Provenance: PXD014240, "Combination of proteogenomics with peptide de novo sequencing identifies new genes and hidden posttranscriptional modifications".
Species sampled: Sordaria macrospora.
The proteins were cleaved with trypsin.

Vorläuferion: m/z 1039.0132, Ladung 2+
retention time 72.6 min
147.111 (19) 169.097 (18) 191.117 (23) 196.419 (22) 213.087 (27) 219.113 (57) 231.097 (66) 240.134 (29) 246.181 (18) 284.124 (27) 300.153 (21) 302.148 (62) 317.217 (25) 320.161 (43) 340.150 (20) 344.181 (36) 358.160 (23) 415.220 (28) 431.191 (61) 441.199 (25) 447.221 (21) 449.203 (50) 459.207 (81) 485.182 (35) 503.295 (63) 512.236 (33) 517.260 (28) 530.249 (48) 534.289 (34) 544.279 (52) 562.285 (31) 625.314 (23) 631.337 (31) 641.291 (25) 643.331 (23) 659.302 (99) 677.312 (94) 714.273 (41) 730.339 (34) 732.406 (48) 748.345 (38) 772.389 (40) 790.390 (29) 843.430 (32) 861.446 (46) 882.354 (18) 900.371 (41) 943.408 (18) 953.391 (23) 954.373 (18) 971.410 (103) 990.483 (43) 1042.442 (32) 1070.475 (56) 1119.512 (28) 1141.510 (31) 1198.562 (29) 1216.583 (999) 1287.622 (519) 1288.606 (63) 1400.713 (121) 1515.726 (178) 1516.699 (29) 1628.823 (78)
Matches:
1. FATELDIAPEEETQWAVK	almost certain
Modifications: none
Formula: C94H141N21O32
Calculated monoisotopic mass: 2076.0052 Da
Intensity explained: 78%
Backbone bonds with an ion: 15 of 17
Protein match: DUF3835 domain-containing protein (SMACR_05774, A0A8S8ZNG6)
Residues: 408-425
Neutral mass: 2076.012 Da
Stretches of unproven order: F1-A2, T13-Q14
Assignments: 147.111: y1; 246.181: y2; 317.217: y3; 503.295: y4; 732.406: y6; 990.483: y8; 1119.512: y9; 1287.622: y11; 1400.713: y12; 1515.726: y13; 1628.823: y14; 219.113: b2; 320.161: b3; 449.203: b4; 562.285: b5; 677.312: b6; 790.390: b7; 861.446: b8; 1216.583: b11; 302.148: b3-H2O; 431.191: b4-H2O; 544.279: b5-H2O; 659.302: b6-H2O; 772.389: b7-H2O; 843.430: b8-H2O; 1198.562: b11-H2O; 191.117: a2; 534.289: a5; 169.097: internal AP; 213.087: internal TE-H2O; 231.097: internal TE; 300.153: internal DIA; 340.150: internal ELD-H2O; 344.181: internal TEL; 358.160: internal ELD; 415.220: internal ATEL; 459.207: internal TELD